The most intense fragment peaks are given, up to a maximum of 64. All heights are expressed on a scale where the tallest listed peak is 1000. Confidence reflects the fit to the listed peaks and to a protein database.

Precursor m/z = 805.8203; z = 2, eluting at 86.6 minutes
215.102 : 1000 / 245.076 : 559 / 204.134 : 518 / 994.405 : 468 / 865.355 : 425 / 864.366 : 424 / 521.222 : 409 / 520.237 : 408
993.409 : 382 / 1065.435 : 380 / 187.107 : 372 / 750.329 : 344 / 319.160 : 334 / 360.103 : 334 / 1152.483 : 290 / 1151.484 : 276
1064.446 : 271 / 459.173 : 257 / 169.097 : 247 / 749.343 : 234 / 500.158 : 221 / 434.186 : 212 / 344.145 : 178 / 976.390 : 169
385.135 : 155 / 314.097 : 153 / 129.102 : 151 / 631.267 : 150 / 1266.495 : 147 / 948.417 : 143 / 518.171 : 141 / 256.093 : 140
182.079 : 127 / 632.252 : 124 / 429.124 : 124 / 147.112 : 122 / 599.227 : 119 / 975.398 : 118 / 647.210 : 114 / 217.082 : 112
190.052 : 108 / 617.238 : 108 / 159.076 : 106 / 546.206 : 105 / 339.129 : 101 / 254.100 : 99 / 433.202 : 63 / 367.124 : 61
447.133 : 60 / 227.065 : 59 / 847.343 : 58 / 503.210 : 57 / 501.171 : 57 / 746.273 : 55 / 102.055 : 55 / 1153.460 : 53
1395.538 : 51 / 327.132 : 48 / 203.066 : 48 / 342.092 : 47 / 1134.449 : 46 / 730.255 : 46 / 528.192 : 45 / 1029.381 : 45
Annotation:
y1 +K: 147.112
y2 +G: 204.134
y3 +D: 319.160
y4 +N[+0.9840]: 434.186
y5 +S: 521.222
y7 +TQ: 750.329
y8 +D: 865.355
y9 +E: 994.405
y10 +A: 1065.435
y11 +S: 1152.483
b2 +VD: 215.102
b3 +E: 344.145
b4 +D: 459.173
b5 +S: 546.206
b6 +A: 617.238
b7 +E: 746.273
y1-H2O: 129.102
y5-H2O: 503.210
y6-H2O: 631.267
y6-NH3: 632.252
y8-H2O: 847.343
y9-H2O: 976.390
y11-H2O: 1134.449
b5-H2O: 528.192
b6-H2O: 599.227
a2: 187.107
int SA: 159.076
int DS: 203.066
int DT: 217.082
int DE-H2O: 227.065
int DE: 245.076
int DED-H2O: 342.092
int DED: 360.103
int DEDS: 447.133
immonium E: 102.055
Potential peptides:
1. VDEDSAEDTQSN[+0.9840]DGK	likely
2. VDEDSAEDTQSNDGK at M+1	long shot
3. VDEDSAEDTQ[+0.9840]SNDGK	long shot
Neutral mass: 1609.626 Da

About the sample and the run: Origin (species): Homo sapiens. Conditions of this sample: extract: multidrug inhibitor bead kinase enrichment; method: 2 m monolithic silica-C18 column, Q Exactive. Digestion was done with trypsin. Acquired with HCD fragmentation.